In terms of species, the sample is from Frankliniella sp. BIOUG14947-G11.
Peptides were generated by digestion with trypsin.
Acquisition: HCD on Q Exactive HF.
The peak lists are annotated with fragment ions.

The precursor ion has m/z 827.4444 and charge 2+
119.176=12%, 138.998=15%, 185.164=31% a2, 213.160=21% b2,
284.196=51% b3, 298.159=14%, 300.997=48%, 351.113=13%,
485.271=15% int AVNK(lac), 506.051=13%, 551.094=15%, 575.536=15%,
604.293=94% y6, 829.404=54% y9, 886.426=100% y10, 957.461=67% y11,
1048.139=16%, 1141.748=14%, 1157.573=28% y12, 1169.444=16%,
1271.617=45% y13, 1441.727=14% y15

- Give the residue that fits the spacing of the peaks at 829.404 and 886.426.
  The step is 57.022; glycine (G) has residue mass 57.021 and matches it.

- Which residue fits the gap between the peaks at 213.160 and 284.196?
  Measured gap 71.036 versus residue mass 71.037: a match to alanine (A).

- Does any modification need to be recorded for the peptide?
  Yes, this peptide carries lactylation on K6.

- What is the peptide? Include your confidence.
  * VIAVNK(lac)AGPGAPSDASK (prob. 0.90)

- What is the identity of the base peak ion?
  m/z 886.426 is assigned as y10, that is, the last 10 residues (GPGAPSDASK), charge 1+.

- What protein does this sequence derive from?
  Twitchin isoform X2 (LOC113201767, A0A9C6X3R7, Frankliniella occidentalis), residues 4734 to 4750 (not unique: other genes encoding it, 1).

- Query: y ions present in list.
  y6, y9, y10, y11, y12, y13 and y15.

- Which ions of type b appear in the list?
  b2 and b3.